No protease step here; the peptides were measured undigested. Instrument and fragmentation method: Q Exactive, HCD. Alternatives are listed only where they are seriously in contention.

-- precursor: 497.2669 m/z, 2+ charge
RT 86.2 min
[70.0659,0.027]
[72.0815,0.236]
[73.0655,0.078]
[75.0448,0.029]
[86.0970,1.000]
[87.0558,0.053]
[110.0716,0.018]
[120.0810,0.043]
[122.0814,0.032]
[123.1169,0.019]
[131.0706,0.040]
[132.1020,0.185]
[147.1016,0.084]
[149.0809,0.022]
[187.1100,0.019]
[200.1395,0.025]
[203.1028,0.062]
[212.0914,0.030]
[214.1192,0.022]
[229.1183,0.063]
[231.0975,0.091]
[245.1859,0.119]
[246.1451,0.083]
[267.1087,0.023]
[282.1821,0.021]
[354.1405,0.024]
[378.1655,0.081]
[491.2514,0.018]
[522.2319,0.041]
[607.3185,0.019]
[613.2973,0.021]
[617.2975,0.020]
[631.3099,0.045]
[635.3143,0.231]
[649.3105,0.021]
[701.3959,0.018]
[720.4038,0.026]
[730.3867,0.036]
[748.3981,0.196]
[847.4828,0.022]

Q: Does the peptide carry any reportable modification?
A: No modification to report.

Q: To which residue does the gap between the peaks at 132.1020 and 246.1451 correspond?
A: The gap amounts to 114.0431; the matching residue is asparagine (N) at residue mass 114.0429.

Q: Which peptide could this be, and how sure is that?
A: TEFIGTVNI
Conf.: 0.99
Also possible: none in contention

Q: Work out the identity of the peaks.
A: 72.0815: V immonium, 86.0970: L/I immonium, 87.0558: N immonium, 120.0810: F immonium, 132.1020: y1, 203.1028: a2, 214.1192: int. VN, 229.1183: y2-NH3, 231.0975: b2, 246.1451: y2, 378.1655: b3, 491.2514: b4, 631.3099: b6-H2O

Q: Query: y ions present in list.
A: y1 and y2.

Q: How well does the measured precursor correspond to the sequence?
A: Theoretical m/z 497.2662; mass error +1.4 ppm.

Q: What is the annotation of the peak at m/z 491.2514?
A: Ion: b4. m/z: 491.2514. Corresponds to the first 4 residues (TEFI), charge 1+.